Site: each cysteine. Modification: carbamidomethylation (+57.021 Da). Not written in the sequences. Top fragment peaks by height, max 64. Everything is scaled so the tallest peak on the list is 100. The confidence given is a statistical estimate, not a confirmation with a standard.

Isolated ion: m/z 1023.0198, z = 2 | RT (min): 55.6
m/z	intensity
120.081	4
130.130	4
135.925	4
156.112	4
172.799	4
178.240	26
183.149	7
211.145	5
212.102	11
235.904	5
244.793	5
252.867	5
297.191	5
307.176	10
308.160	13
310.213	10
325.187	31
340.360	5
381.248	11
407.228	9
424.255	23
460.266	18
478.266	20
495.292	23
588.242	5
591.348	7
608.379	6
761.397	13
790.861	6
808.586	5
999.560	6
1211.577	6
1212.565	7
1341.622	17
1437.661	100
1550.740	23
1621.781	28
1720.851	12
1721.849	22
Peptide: NPIVALPETFSDVSDRWV, 0.90
Modified residues: none; Molecular formula: C93H141N23O29; Monoisotopic mass: 2044.0266 Da; Precursor error: -0.7 ppm; Explained intensity: 80%; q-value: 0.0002; Neutral mass: 2044.025 Da; Cleavage: one end was not made by the enzyme
Explained peaks:
m/z 120.08: imm(F)
m/z 183.15: internal PI-CO
m/z 211.15: internal PI
m/z 212.10: b2
m/z 297.19: a3
m/z 307.18: b3-H2O
m/z 308.16: b3-NH3
m/z 310.21: internal PIV
m/z 325.19: b3
m/z 381.25: internal PIVA
m/z 407.23: b4-NH3
m/z 424.26: b4
m/z 460.27: y3
m/z 478.27: b5-NH3
m/z 495.29: b5
m/z 591.35: b6-NH3
m/z 608.38: b6
m/z 761.40: y6
m/z 1211.58: y10
m/z 1437.66: y12
m/z 1550.74: y13
m/z 1621.78: y14
m/z 1720.85: y15
m/z 1721.85: y15 isotope

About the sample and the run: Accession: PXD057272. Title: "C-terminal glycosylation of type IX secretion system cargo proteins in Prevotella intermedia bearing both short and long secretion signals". The sample originates from Prevotella intermedia ATCC 25611 = DSM 20706. Recorded for this sample: strain: ATCC 25611; medium: brain-heart infusion and tryptic soy broth with hemin, vitamin K and cysteine; time: 24 h growth. The peptides come from proteins digested with trypsin. Spectra from Orbitrap Fusion Lumos, fragmentation method HCD.